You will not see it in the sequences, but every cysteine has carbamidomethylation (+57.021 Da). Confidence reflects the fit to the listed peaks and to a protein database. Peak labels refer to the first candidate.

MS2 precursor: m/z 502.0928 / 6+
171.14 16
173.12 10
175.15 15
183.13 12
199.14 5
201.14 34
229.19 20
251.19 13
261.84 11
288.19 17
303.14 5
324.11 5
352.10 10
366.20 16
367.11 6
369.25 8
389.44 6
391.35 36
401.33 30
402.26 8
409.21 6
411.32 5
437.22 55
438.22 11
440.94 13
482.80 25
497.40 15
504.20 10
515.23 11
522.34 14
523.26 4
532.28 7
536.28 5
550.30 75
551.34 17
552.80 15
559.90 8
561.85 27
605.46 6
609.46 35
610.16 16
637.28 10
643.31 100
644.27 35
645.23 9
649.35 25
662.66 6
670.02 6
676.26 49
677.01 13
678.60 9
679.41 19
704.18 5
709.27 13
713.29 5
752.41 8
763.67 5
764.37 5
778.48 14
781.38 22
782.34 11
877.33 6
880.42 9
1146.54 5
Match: no confident match

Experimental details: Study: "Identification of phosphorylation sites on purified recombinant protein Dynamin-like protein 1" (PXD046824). The sample under study is from Homo sapiens. These spectra were measured on Orbitrap Fusion. Fragment m/z values are accurate only to about 0.5.